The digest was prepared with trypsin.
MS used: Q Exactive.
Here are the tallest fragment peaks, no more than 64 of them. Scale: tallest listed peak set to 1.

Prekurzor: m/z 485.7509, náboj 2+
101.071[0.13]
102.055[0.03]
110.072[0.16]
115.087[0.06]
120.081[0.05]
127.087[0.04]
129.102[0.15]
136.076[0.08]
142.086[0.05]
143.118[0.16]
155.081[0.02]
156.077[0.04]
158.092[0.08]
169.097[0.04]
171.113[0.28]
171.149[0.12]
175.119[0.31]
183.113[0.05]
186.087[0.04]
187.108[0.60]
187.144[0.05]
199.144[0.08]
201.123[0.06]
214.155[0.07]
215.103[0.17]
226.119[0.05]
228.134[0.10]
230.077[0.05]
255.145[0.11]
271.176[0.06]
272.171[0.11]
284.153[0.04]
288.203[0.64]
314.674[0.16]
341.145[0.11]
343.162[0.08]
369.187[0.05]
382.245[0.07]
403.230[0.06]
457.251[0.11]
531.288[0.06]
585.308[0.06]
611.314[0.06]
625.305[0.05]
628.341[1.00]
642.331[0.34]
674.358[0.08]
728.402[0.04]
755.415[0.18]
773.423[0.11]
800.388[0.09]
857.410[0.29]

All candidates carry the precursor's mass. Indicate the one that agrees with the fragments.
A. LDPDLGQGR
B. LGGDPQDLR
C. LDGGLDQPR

B.

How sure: confident, 99%
Marked peaks: imm Q 101.071 | a2 143.118 | y1-NH3 158.092 | b2 171.113 | y1 175.119 | int. PQ 226.119 | b3 228.134 | int. GGD 230.077 | y2-NH3 271.176 | y2 288.203 | y5++ 314.674 | int. DPQ 341.145 | b4 343.162 | y3 403.230 | y4 531.288 | y5-NH3 611.314 | y5 628.341 | y7 800.388 | y8 857.410